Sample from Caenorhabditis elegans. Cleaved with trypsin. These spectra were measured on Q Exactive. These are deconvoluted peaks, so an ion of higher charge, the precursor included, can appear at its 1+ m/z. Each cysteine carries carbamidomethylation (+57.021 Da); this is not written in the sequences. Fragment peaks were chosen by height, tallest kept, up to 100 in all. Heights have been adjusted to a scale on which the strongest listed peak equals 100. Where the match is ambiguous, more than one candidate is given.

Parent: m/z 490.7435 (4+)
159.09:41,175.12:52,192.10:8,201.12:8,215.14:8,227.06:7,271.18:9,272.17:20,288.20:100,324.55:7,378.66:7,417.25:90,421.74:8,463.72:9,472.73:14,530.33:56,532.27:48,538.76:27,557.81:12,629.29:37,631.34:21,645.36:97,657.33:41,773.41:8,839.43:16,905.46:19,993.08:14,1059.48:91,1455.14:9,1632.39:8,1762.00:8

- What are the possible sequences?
  1) KREGADWTDQQDLELR | confident, 99%

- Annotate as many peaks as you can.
  immonium W 159.09
y1 175.12
y2-NH3 271.18
y2 288.20
y3 417.25
b8-H2O++ 463.72
b8++ 472.73
y4 530.33
y5 645.36
b6 657.33
y6 773.41
b9 1059.48

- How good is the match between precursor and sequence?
  The m/z calculates to 490.7434, so the error is +0.1 ppm.

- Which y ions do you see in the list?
  y1, y2, y3, y4, y5 and y6.

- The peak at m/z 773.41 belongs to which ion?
  m/z 773.41: y6, the last 6 residues (QDLELR), charge 1+.

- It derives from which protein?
  Probable methylcrotonoyl-CoA carboxylase beta chain, mitochondrial (mccc-2, P34385), residues 536 to 551.